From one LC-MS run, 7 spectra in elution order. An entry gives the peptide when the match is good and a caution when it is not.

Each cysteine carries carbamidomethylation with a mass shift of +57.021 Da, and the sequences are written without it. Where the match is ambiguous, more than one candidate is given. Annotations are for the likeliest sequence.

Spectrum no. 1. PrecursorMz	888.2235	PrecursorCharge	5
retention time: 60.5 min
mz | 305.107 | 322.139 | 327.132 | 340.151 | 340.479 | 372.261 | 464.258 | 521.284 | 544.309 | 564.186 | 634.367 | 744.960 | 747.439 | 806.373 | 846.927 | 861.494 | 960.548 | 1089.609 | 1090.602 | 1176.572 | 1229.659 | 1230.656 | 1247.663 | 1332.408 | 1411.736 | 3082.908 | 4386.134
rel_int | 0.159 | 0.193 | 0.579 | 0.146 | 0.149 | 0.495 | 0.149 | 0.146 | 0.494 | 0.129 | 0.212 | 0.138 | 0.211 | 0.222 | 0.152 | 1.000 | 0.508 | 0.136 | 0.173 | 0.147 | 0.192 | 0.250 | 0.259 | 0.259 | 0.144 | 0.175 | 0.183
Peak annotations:
322.139: int. SAY
327.132: int. YY
372.261: y3
464.258: b4
521.284: b5
544.309: y5
634.367: b6
747.439: b7
806.373: y7
861.494: b8
960.548: b9
1089.609: b10
1176.572: y11
1229.659: b12-H2O
1230.656: b12-NH3
1247.663: b12
Assignment: VNIHGILNVESAYYVEDQEVEEEIKDEN[Deamidated]GDVVM[Oxidation]DGDKPK picked at isotope +1 - low or VNIHGILNVESAYYVEDQEVEEEIKDENGDVVM[Oxidation]DGDKPK picked at isotope +2 - very low
A deamidated peptide is hard to tell from a heavier isotope of the unmodified one.
Source protein: Heat shock protein Hsp88 (SMACR_01721, A0A8S8ZYJ1)

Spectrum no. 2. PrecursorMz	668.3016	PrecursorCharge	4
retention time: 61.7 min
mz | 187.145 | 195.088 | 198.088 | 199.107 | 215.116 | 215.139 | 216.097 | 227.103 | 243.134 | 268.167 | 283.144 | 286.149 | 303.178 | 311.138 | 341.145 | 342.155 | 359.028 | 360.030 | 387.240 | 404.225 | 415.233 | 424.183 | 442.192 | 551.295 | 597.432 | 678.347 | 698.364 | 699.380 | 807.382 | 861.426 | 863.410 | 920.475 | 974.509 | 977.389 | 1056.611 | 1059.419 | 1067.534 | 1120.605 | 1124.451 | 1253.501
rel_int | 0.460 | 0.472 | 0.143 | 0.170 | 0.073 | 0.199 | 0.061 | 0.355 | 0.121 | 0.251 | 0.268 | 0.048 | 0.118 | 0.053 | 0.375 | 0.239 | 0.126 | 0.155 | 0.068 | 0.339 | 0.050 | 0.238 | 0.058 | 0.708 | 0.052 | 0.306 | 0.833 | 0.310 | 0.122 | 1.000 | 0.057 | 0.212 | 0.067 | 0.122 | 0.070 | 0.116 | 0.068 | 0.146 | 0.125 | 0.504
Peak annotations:
187.145: int. TL-CO
195.088: b2
199.107: int. EP-CO
215.116: y2-NH3
215.139: int. TL
227.103: int. EP
283.144: int. FY-CO
286.149: y3-NH3
303.178: y3
311.138: int. FY
341.145: b6-H2O++
342.155: b3
404.225: y4
551.295: y5
698.364: y6
861.426: y7
974.509: y8
977.389: b8
1124.451: b9
1253.501: b10
Assignment: GHFYGHYDFEPEN[Deamidated]TLYFFTAGR picked at isotope +1 - medium or GHFYGHYDFEPENTLYFFTAGR picked at isotope +2 - very low
A deamidated peptide is hard to tell from a heavier isotope of the unmodified one.
Source protein: Glycogen [starch] synthase (SMACR_06646, A0A8S8ZZL8)

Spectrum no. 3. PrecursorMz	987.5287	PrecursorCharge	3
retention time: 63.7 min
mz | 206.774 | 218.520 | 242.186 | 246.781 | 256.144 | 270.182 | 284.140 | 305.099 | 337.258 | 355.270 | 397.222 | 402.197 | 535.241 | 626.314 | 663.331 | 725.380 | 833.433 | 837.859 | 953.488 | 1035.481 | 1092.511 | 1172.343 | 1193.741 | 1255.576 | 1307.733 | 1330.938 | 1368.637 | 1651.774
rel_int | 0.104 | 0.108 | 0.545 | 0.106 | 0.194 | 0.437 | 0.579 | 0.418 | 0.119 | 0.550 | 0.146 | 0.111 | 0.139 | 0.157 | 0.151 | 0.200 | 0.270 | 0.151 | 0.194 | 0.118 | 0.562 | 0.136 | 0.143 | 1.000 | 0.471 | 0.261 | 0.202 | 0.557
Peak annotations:
242.186: b2
256.144: int. PW-CO
284.140: int. PW
337.258: b3-H2O
355.270: b3
397.222: int. PWI
402.197: y4-H2O
535.241: y5
626.314: int. PEGTQI
663.331: y6
833.433: y8
1035.481: y10
1092.511: y11
1255.576: y12
1307.733: b12
1368.637: y13
1651.774: y15
Assignment: LKLPEGTQIVIDPWIYGSDGIKDESGK picked at isotope +2 - fairly high
Source protein: Amine oxidase (SMACR_08598, A0A8S8ZVK4)

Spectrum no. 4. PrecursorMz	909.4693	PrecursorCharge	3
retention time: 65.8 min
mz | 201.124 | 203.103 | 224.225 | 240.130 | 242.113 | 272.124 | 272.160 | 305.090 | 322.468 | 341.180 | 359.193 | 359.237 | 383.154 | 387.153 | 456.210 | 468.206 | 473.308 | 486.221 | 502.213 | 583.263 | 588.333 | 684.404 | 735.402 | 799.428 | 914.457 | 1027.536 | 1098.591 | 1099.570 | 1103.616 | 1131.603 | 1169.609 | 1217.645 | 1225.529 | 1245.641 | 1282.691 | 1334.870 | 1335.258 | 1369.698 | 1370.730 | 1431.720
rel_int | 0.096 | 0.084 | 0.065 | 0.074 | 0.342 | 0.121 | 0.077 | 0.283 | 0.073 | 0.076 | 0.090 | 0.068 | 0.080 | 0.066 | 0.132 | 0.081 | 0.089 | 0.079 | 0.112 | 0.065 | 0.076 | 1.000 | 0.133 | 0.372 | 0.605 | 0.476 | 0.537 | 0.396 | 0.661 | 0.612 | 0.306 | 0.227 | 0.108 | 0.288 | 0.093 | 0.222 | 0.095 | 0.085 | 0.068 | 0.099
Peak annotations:
201.124: int. SL
272.160: int. SLA
359.193: int. GTSL
359.237: y3
387.153: b4
468.206: b5-H2O
486.221: b5
684.404: y6
799.428: y7
914.457: y8
1027.536: y9
1098.591: y10
1169.609: y11
1225.529: b13-H2O
1282.691: y12
Assignment: AEGEVANAQQGTSLSLAAIDDPVELAR picked at isotope +1 - fairly high
Source protein: Nucleoporin-interacting protein NIC96 (SMACR_02409, A0A8S8ZKL7)

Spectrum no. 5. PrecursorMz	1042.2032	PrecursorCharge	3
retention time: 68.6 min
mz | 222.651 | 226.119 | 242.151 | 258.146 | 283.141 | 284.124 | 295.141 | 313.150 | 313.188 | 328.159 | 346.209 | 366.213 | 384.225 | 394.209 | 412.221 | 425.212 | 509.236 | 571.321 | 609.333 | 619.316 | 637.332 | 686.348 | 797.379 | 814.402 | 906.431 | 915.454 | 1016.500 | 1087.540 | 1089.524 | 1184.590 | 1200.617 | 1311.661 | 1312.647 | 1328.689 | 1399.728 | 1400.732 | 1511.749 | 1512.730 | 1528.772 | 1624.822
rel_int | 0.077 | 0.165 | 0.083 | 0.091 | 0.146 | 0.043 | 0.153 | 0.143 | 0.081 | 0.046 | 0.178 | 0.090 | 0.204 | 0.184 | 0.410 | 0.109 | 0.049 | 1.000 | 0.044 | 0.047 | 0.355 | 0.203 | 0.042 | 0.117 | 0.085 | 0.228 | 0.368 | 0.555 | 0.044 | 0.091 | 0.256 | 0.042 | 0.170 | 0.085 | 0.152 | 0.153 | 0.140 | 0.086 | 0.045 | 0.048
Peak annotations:
226.119: int. PQ
242.151: int. LQ
258.146: y2-NH3
284.124: int. PAD
295.141: b4-H2O
313.150: b4
313.188: int. LQA
346.209: y3
384.225: a5
394.209: b5-H2O
412.221: b5
509.236: int. PGAPAD
571.321: y5
609.333: a8
619.316: b8-H2O
637.332: b8
686.348: y6
797.379: y7-NH3
814.402: y7
915.454: y8
1016.500: y9
1087.540: y10
1200.617: y11
1311.661: y12-NH3
1328.689: y12
1399.728: y13
1400.732: y13 13C
Assignment: GASPVPGAPADLSAGSFLQAQLATTQDPQAQK picked at isotope +2 - medium or GASPVPGAPADLSAGSFLQ[Deamidated]AQLATTQDPQAQK picked at isotope +1 - very low
A deamidated peptide is hard to tell from a heavier isotope of the unmodified one.
Source protein: Polyadenylate-binding protein (SMACR_03445, A0A8S8ZXM2)

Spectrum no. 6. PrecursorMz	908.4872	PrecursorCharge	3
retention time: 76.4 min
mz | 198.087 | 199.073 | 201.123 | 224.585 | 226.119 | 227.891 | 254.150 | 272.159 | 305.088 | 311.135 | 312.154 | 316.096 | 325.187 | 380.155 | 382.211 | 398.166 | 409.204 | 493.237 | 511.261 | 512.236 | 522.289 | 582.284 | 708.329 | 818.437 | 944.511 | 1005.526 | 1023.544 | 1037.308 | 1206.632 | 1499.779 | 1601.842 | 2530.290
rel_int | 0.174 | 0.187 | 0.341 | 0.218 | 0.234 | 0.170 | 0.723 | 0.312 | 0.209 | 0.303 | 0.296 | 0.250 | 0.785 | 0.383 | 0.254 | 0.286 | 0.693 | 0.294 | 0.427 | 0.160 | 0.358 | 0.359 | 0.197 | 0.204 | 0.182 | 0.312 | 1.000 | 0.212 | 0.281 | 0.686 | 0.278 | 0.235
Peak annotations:
201.123: int. SL
226.119: int. PQ
254.150: int. PGV
272.159: int. SLA
311.135: b3-H2O
325.187: int. PGVA
398.166: b4-H2O
409.204: y3
511.261: int. PGVAW
512.236: b5-NH3
522.289: y4
582.284: b6-H2O
1005.526: y17++
1023.544: y8
1499.779: y12
Assignment: EAQSLAIPGVAWSNFKPQYLIFDK picked at isotope +1 - low

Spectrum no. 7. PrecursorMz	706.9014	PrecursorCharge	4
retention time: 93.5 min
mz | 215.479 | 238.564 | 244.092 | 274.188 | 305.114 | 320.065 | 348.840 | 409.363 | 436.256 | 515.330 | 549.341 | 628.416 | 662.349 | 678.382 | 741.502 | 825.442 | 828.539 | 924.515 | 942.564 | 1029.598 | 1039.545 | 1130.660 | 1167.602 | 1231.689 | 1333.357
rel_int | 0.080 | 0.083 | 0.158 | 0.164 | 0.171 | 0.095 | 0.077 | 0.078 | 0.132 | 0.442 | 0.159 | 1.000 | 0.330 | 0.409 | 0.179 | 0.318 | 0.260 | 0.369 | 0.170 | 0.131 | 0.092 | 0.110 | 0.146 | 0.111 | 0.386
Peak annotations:
244.092: int. NE
274.188: y2
436.256: int. PPGAI
515.330: y4
549.341: int. PPGAIL
628.416: y5
741.502: y6
828.539: y7
942.564: y8
1029.598: y9
1130.660: y10
1231.689: y11
Assignment: GVPPGAILEFVNELGVTTSNSIIQIVR picked at isotope +1 - fairly high
Source protein: glutamine--tRNA ligase (SMACR_03036, A0A8S8ZTZ8)

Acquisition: Derived from Sordaria macrospora. The study compares the proteomes of wild-type Sordaria macrospora sexual spores (ascospores) and vegetative mycelium to understand spore stress resistance. Three biological replicates per stage were analysed by label-free quantitative LC-MS after gel fractionation of each sample. Recorded for this sample: genotype: wild type; medium: SWG medium. Digestion of the proteins employed trypsin. Spectra from Q Exactive HF, fragmentation method HCD.